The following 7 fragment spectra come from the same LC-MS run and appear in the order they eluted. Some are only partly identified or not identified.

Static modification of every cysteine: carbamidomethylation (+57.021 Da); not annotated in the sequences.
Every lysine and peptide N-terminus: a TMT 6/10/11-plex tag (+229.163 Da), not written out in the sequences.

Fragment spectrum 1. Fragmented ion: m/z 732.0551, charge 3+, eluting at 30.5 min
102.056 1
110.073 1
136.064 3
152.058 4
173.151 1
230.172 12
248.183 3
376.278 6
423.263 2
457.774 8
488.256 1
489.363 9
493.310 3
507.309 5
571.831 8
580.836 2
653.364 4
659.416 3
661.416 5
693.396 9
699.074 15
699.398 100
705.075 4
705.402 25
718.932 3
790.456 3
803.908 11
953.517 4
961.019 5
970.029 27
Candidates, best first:
#1 EEKS[Phospho]VEYEGDLK isolated at M+1 [0.99]
Modifications: phosphorylation on S4
Peak annotations: 376.278 y1; 489.363 y2; 661.416 y4; 790.456 y5; 953.517 y6; 488.256 b2; 423.263 b3^2; 457.774 b4-98^2; 507.309 b5-98^2; 571.831 b6-98^2; 653.364 b7-98^2; 803.908 b10-98^2; 102.056 imm(E); 230.172 cleaved tag

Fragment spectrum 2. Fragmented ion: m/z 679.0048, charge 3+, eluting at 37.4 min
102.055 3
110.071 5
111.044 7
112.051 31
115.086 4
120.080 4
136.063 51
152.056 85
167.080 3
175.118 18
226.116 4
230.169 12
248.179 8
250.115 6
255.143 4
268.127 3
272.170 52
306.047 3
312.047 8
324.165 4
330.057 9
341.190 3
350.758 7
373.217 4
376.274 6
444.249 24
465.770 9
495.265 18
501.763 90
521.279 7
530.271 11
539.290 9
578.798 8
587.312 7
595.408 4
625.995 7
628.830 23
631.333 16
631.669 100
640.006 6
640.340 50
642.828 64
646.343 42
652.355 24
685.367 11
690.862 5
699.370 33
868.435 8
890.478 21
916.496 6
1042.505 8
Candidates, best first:
#1 LRLCDDGPQLPTS[Phospho]PR isolated at M+1 [0.95]
Modifications: phosphorylation on S13
Peak annotations: 175.118 y1; 272.170 y2; 444.249 b5^2; 501.763 b6^2; 530.271 b7^2; 578.798 b8^2; 642.828 b9^2; 699.370 b10^2; 255.143 y2-17; 341.190 y3-98; 539.290 y5-98; 595.408 b3-17; 1042.505 b7-17; 690.862 b10-17^2; 230.169 cleaved tag

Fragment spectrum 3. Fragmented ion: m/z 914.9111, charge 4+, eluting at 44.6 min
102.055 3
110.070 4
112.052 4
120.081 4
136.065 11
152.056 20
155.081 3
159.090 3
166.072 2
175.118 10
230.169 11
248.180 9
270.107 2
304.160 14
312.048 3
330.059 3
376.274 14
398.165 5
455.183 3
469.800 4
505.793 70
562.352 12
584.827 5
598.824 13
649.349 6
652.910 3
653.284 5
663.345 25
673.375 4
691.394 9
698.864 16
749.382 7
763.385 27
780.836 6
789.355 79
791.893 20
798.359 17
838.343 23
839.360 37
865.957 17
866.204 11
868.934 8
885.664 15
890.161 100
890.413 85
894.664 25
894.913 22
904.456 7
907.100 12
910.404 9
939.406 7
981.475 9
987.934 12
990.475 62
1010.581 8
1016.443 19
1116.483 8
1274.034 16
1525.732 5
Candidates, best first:
#1 LRELGPDGEEAEGPGAGDGPPRS[Phospho]FDWGYEER isolated at M+2 [0.90]
Modifications: phosphorylation on S23
Peak annotations: 175.118 y1; 304.160 y2; 653.284 y5; 839.360 y6; 838.343 y13^2; 1010.581 b7; 505.793 b7^2; 598.824 b9^2; 663.345 b10^2; 698.864 b11^2; 763.385 b12^2; 791.893 b13^2; 868.934 b15^2; 904.456 b16^2; 990.475 b18^2; 789.355 y13-98^2; 939.406 y17-98^2; 987.934 y18-98^2; 1016.443 y19-98^2; 1116.483 y21-98^2; 1274.034 y24-98^2; 981.475 b18-18^2; 155.081 int GP; 270.107 int GPD; 398.165 int PGAGD; 455.183 int PGAGDG; 102.055 imm(E); 120.081 imm(F); 159.090 imm(W); 230.169 cleaved tag

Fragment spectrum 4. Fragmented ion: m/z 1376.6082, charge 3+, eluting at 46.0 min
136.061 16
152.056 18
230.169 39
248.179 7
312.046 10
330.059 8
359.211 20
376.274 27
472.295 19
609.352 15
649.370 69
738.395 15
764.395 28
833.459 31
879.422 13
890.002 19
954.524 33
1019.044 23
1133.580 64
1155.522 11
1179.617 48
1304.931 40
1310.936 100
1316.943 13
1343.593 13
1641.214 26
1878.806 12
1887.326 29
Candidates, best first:
#1 ELHENVLDKELEENDS[Phospho]ENS[Phospho]EFEDDGSEK isolated at M+1 [0.75]
#2 ELHENVLDKELEENDS[Phospho]EN[Deamidated]S[Phospho]EFEDDGSEK [0.25]
A deamidated peptide is hard to tell from a heavier isotope of the unmodified one.
Peak annotations, assuming the first: 376.274 y1; 649.370 y4; 764.395 y5; 879.422 y6; 1155.522 y8; 359.211 b1; 472.295 b2; 609.352 b3; 738.395 b4; 1179.617 b8; 833.459 b10^2; 890.002 b11^2; 954.524 b12^2; 1019.044 b13^2; 1133.580 b15^2; 230.169 cleaved tag

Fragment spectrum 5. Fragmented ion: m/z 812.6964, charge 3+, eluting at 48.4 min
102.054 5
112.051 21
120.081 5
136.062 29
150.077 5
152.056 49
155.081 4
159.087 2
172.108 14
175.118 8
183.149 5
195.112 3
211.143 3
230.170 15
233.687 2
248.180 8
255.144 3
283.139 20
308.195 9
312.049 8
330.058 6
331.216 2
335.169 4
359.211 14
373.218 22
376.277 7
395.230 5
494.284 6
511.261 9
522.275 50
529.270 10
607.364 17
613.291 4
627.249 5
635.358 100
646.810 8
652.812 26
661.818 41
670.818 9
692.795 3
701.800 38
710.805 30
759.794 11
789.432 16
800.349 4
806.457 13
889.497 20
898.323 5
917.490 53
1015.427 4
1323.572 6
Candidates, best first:
#1 EYIPGQPPLSQSS[Phospho]DSS[Phospho]PTR isolated at M+1 [0.35]
#2 EYIPGQPPLSQS[Phospho]SDSS[Phospho]PTR isolated at M+1 [0.30]
#3 EYIPGQPPLSQSS[Phospho]DS[Phospho]SPTR isolated at M+1 [0.10]
#4 EYIPGQPPLSQS[Phospho]SDS[Phospho]SPTR isolated at M+1 [0.10]
These differ only in where the modification sits.
Peak annotations, assuming the first: 175.118 y1; 373.218 y3; 627.249 y5; 759.794 y13^2; 359.211 b1; 522.275 b2; 635.358 b3; 789.432 b5; 917.490 b6; 529.270 y5-98; 898.323 y8-98; 710.805 y13-98^2; 331.216 a1; 494.284 a2; 607.364 a3; 889.497 a6; 155.081 int PG; 183.149 int IP-28; 195.112 int PP; 211.143 int IP; 283.139 int PGQ; 308.195 int PPL; 395.230 int PPLS; 102.054 imm(E); 230.170 cleaved tag

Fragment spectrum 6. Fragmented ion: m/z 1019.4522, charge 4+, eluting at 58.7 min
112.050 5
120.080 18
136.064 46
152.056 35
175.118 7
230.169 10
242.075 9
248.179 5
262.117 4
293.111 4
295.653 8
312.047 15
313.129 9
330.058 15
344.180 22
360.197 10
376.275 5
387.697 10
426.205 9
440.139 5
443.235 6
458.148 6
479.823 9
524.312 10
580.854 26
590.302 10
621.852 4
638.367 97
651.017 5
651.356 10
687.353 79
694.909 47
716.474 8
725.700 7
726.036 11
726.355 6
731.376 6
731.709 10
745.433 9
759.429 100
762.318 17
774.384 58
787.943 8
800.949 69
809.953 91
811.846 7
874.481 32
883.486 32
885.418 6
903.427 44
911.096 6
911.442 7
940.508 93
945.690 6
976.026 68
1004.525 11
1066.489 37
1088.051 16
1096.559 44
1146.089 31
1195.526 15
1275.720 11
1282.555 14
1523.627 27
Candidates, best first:
#1 EKPSFIDLETFNAGS[Phospho]DVGSDSEYES[Phospho]PFM[Oxidation]GGAR isolated at M+1 [0.45]
#2 EKPSFIDLETFNAGSDVGSDSEY[Phospho]ES[Phospho]PFM[Oxidation]GGAR isolated at M+1 [0.10]
#3 EKPSFIDLETFNAGS[Phospho]DVGSDS[Phospho]EYESPFM[Oxidation]GGAR isolated at M+1 [0.10]
#4 EKPSFIDLETFNAGS[Phospho]DVGSDSEY[Phospho]ESPFM[Oxidation]GGAR isolated at M+1 [0.05]
These differ only in where the modification sits.
Peak annotations, assuming the first: 175.118 y1; 360.197 y4; 524.312 b5^2; 580.854 b6^2; 1275.720 b7; 638.367 b7^2; 694.909 b8^2; 759.429 b9^2; 809.953 b10^2; 883.486 b11^2; 940.508 b12^2; 976.026 b13^2; 443.235 y5-64; 590.302 y6-64; 687.353 y7-64; 800.949 b10-18^2; 874.481 b11-18^2; 1096.559 b16-98^2; 1146.089 b17-98^2; 262.117 int FN; 293.111 int EY; 344.180 int LET; 120.080 imm(F); 230.169 cleaved tag

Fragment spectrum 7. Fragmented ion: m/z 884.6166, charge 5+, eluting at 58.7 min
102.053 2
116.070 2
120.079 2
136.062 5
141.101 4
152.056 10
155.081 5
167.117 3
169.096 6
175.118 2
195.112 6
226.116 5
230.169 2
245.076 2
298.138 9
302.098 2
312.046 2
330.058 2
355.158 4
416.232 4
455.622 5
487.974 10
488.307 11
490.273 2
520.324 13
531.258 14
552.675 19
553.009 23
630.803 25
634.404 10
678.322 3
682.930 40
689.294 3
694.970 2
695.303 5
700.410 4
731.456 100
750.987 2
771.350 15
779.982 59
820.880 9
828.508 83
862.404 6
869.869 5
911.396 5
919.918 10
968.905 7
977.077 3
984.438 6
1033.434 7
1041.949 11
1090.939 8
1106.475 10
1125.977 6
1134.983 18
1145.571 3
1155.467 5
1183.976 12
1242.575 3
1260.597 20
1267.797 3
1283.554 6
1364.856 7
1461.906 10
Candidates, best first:
#1 ADDFPVRDDPS[Phospho]DVT[Phospho]DEDEGPAEPPPPPKLPLPAFR isolated at M+2 [0.99]
Modifications: phosphorylation on S11 and phosphorylation on T14
Peak annotations: 175.118 y1; 490.273 y4; 700.410 y6; 1267.797 y9; 634.404 y9^2; 1364.856 y10; 682.930 y10^2; 455.622 y10^3; 1461.906 y11; 731.456 y11^2; 487.974 y11^3; 779.982 y12^2; 520.324 y12^3; 828.508 y13^2; 552.675 y13^3; 977.077 y16^2; 416.232 b2; 531.258 b3; 678.322 b4; 1145.571 b8; 1260.597 b9; 630.803 b9^2; 869.869 b13^2; 771.350 b12-98^2; 820.880 b13-98^2; 911.396 b14-98^2; 968.905 b15-98^2; 1033.434 b16-98^2; 1090.939 b17-98^2; 1155.467 b18-98^2; 1183.976 b19-98^2; 141.101 int PA-28; 155.081 int GP; 167.117 int PP-28; 169.096 int PA; 195.112 int PP; 226.116 int GPA; 245.076 int DE; 298.138 int PAE; 302.098 int DEG; 355.158 int EGPA; 102.053 imm(E); 120.079 imm(F); 230.169 cleaved tag; 488.307 y11^3 iso1; 553.009 y13^3 iso1

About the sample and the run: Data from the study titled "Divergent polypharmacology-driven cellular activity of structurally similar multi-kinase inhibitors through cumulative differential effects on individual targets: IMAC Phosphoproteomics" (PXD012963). The sample comes from Homo sapiens. Recorded for this sample: strain: NCI-H1155; material: cells; health: lung cancer cell line; dose: 1 µM; time: 3 h; extract: IMAC phosphopeptide enrichment; tmt channels: DMSO vehicle, foretinib, cabozantinib (duplicates each). The digesting enzyme was trypsin. Data were collected on Q Exactive.